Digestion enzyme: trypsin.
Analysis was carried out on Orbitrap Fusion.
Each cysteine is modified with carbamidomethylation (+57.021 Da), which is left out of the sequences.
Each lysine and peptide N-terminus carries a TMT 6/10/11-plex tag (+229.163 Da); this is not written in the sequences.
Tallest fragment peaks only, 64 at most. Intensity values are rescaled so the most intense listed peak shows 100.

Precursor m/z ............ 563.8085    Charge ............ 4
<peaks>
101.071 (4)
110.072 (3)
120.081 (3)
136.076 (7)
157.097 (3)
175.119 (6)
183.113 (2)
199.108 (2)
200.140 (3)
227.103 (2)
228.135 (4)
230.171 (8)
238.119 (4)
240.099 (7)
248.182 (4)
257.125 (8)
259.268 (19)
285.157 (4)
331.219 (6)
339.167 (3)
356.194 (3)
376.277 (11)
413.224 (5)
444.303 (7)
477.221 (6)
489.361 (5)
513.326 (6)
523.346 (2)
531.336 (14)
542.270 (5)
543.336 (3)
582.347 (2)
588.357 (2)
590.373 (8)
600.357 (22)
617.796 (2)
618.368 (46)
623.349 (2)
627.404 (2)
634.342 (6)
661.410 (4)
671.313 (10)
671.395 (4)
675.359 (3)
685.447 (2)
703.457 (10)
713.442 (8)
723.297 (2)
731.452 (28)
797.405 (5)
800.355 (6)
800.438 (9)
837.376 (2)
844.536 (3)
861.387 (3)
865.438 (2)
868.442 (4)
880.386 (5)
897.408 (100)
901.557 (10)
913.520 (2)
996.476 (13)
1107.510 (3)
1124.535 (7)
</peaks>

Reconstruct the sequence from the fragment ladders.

In neutral form, the 4+ precursor at m/z 563.8085 has a mass of 2251.205 Da.

y ions, from the C-terminus, starting at water plus a proton (19.018):
y1 175.119: +156.101 = R
y3 413.224: +238.105 = a gap consistent with H + T
y4 542.270: +129.046 = E
y5 671.313: +129.043 = E
y6 800.355: +129.042 = E
y7 897.408: +97.053 = P
y8 996.476: +99.068 = V
y9 1124.535: +128.059 = Q
From the last y ion to the whole peptide (MH+): 1127.68 = a gap, left open

Reading from the N-terminal end, the b series starts at a proton (1.007):
b1 331.219: +330.212 = T with the terminal +229.16
b2 444.303: +113.084 = L/I
b3 531.336: +87.033 = S
b4 618.368: +87.032 = S
b5 731.452: +113.084 = L/I
b6 844.536: +113.084 = L/I
b7 901.557: +57.021 = G

The complement of y 1124.535 lies 227.13 from b 901.557: a gap consistent with A + R, or L/I + N, or Q + V

From these steps alone: TLSSLLG(227.13 Da)QVPEEE(238.105 Da)R. I and L are not distinguished.

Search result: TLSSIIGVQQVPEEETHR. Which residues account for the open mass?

VQ accounts for the 227.13 gap (calc. 227.127).
TH accounts for the 238.105 gap (calc. 238.107).
Peptide mass: 2251.201 Da (calculated).

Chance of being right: 99%
Peak labels:
| m/z | ion |
|---|---|
| 897.408 | y7 |
| 618.368 | b4 |
| 731.452 | b5 |
| 600.357 | b4-H2O |
| 531.336 | b3 |
| 996.476 | y8 |
| 703.457 | a5 |
| 901.557 | b7 |
| 671.313 | y5 |
| 713.442 | b5-H2O |
| 230.171 | tag ion |
| 590.373 | a4 |
| 257.125 | internal QQ |
| 444.303 | b2 |
| 1124.535 | y9 |
| 175.119 | y1 |
| 800.355 | y6 |
| 513.326 | b3-H2O |
| 331.219 | b1 |
| 880.386 | y7-NH3 |
| 542.270 | y4 |
| 413.224 | y3 |
| 285.157 | internal GVQ |
| 101.071 | Q immonium |
| 228.135 | internal VQ |
| 1107.510 | y9-NH3 |
| 844.536 | b6 |
| 356.194 | internal VQQ |
| 110.072 | H immonium |
| 200.140 | internal VQ-CO |
| 157.097 | internal GV |
| 227.103 | internal PE |
| 617.796 | y10-H2O++ |
| 199.108 | internal PE-CO |
| 723.297 | internal PEEETH |